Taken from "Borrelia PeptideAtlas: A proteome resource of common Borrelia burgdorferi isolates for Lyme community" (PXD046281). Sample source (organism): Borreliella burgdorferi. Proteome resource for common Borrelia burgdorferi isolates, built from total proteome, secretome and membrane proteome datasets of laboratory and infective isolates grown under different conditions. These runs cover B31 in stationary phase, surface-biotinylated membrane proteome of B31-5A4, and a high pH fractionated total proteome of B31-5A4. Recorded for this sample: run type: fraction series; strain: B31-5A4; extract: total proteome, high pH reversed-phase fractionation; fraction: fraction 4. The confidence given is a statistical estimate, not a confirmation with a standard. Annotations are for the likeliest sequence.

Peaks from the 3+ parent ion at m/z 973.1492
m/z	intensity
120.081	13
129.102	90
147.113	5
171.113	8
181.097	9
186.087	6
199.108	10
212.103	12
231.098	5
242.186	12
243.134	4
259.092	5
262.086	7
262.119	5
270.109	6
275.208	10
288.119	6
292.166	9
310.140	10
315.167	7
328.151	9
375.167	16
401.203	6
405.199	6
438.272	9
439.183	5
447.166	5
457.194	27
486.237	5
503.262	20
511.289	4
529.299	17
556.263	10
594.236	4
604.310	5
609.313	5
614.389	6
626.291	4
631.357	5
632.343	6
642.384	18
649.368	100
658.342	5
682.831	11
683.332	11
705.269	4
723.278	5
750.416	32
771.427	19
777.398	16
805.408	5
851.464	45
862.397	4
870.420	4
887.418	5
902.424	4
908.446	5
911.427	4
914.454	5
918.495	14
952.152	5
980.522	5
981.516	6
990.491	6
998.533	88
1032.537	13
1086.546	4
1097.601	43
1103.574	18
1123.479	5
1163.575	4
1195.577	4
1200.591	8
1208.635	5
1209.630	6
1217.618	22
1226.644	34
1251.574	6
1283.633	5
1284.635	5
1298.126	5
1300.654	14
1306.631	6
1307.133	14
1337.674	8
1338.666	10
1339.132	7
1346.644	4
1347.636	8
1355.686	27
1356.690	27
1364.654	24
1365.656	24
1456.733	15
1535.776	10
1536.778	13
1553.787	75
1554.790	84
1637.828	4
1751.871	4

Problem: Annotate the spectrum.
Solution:
y(1) 147.11
y(2) 275.21
y(3) 438.27
y(5) 649.37
y(6) 750.42
y(7) 851.46
y(8) 998.53
y(9) 1097.60
y(10) 1226.64
y(11) 1355.69
y(12) 1456.73
y(13) 1553.79
y(13)++ 777.40
b(2) 242.19
b(5) 529.30
b(6) 642.38
b(7) 771.43
b(8) 918.50
b(9) 1032.54
b(10) 1103.57
b(11) 1217.62
b(11)++ 609.31
b(12) 1364.65
b(12)++ 682.83
y(1)-H2O 129.10
y(5)-NH3 632.34
y(8)-H2O 980.52
y(10)-H2O 1208.64
y(11)-H2O 1337.67
y(13)-H2O 1535.78
b(5)-H2O 511.29
b(10)-NH3 1086.55
b(11)-NH3 1200.59
b(12)-CH4SO 1300.65
b(12)-H2O 1346.64
b(12)-NH3 1347.64
a(6) 614.39
PT-CO internal 171.11
PT-H2O internal 181.10
NA internal 186.09
PT internal 199.11
PN internal 212.10
TE internal 231.10
EI internal 243.13
EE internal 259.09
NM(ox) internal 262.09
FN internal 262.12
GTE-H2O internal 270.11
GTE internal 288.12
YK internal 292.17
PTE-H2O internal 310.14
PTE internal 328.15
PNY internal 375.17
GTEI internal 401.20
NANM(ox) internal 447.17
PTEE internal 457.19
PNYK internal 503.26
PTEEV internal 556.26
F immonium 120.08
b(12)++ isotope 683.33
y(8)-H2O isotope 981.52
y(10)-H2O isotope 1209.63
y(11)-H2O isotope 1338.67
y(11) isotope 1356.69
b(12) isotope 1365.66
y(13)-H2O isotope 1536.78
y(13) isotope 1554.79

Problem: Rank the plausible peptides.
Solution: {"IKGTEIEFNANM(ox)PTEEVFTTPNYKK": "99%"}

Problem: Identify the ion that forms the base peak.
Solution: mz=649.368; ion=y(5); description=the last 5 residues (PNYKK), charge 1+